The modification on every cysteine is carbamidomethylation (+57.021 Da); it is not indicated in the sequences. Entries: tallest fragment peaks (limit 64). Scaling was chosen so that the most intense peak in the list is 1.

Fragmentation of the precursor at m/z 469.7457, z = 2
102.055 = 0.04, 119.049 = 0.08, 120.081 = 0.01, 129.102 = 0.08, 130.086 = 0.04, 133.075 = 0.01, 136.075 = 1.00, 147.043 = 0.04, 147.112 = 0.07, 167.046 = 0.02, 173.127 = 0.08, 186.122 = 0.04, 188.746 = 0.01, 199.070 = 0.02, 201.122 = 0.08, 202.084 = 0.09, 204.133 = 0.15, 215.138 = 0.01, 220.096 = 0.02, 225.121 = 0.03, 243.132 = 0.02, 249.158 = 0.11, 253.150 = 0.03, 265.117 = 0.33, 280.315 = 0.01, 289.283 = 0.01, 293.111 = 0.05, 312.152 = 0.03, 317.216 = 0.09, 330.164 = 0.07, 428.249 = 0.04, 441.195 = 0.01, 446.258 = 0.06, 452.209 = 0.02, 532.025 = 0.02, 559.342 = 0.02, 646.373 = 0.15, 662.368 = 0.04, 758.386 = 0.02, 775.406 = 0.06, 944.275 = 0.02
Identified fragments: 147.112 (y(1) +K); 204.133 (y(2) +G); 317.216 (y(3) +L); 446.258 (y(4) +E); 559.342 (y(5) +I); 646.373 (y(6) +S); 293.111 (b(2) +YE); 129.102 (y(1)-H2O); 130.086 (y(1)-NH3); 186.122 (y(2)-H2O); 428.249 (y(4)-H2O); 758.386 (y(7)-NH3); 265.117 (a(2)); 173.127 (SI-CO internal); 201.122 (SI internal); 215.138 (IE-CO internal); 225.121 (IE-H2O internal); 243.132 (IE internal); 312.152 (ESI-H2O internal); 330.164 (ESI internal); 102.055 (immonium E); 136.075 (immonium Y)
Best match: YESIELGK
How sure: confident
Formula: C42H67N9O15; Calculated mass: 937.4757 Da; Bond coverage: 6 of 7; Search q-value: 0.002; Protein match: Clathrin heavy chain (DASC09_028670, A0AAV5QLW8); Location: 431-438; Neutral mass: 937.477 Da; Order not fixed by the main ion series: Y1-E2

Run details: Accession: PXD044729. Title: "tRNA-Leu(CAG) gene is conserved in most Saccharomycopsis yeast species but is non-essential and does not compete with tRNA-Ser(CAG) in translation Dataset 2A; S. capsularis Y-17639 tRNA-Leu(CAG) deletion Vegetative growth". This one is from Saccharomycopsis capsularis. The enzyme used for digestion was trypsin. Instrument | Q Exactive. The peak lists were processed by MaxQuant, which moves fragments of known charge to their 1+ m/z.